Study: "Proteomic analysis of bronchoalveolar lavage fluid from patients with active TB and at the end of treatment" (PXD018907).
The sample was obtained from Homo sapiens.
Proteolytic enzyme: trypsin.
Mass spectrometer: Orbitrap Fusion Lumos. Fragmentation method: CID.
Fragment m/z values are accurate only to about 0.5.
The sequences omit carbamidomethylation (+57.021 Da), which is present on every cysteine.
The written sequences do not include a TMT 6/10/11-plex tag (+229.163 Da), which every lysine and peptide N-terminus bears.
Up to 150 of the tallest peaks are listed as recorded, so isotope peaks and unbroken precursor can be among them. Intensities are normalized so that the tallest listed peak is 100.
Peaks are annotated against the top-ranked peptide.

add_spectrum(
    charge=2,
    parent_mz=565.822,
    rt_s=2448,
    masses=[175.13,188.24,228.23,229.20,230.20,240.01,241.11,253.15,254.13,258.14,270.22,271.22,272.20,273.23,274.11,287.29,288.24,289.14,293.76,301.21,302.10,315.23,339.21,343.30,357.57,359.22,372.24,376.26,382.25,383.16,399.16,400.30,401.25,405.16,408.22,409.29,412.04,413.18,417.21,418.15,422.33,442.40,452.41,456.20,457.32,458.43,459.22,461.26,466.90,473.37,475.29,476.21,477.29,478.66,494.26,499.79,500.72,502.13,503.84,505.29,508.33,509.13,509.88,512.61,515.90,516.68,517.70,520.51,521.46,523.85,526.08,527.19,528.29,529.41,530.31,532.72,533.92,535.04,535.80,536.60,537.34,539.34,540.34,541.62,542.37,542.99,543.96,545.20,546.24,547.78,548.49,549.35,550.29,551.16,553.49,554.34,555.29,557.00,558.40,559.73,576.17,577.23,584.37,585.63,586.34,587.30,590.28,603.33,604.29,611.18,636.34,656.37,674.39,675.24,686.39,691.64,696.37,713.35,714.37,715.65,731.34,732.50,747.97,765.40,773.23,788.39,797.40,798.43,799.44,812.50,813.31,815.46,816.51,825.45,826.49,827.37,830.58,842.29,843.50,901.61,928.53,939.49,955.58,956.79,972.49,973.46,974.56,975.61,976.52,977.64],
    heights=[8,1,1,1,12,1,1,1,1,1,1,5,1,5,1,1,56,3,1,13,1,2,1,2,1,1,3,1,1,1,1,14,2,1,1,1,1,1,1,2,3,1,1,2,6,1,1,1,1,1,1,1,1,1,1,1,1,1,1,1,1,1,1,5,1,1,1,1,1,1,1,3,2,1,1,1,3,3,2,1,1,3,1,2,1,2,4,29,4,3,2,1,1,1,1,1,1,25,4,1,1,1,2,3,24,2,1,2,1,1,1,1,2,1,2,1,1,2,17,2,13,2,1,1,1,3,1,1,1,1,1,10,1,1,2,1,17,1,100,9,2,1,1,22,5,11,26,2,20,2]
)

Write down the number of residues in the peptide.
Peptide length = 8 residues.

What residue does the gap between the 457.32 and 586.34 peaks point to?
The distance between the peaks is 129.02, which fits the residue mass of glutamate (E), 129.04.

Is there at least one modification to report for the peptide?
No, none.

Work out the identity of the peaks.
[(175.13, "y1"), (271.22, "y2-NH3"), (288.24, "y2"), (301.21, "b1"), (372.24, "a2"), (400.30, "b2"), (401.25, "b2 13C"), (457.32, "b3"), (458.43, "b3 13C"), (545.20, "y4"), (546.24, "y4 13C"), (557.00, "precursor-H2O^2+"), (558.40, "a4"), (586.34, "b4"), (587.30, "b4 13C"), (713.35, "y6-H2O"), (714.37, "b5 or y6-NH3"), (731.34, "y6"), (732.50, "y6 13C"), (815.46, "a6"), (830.58, "y7"), (843.50, "b6"), (928.53, "a7")]

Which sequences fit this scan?
1) AVGEQELR - 0.99

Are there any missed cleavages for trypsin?
There are none.

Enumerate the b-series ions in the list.
b1, b2, b3, b4 and b6.

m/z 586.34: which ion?
You are looking at b4 at m/z 586.34, which corresponds to the first 4 residues (AVGE), charge 1+.

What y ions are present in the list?
y1, y2, y4, y6 and y7.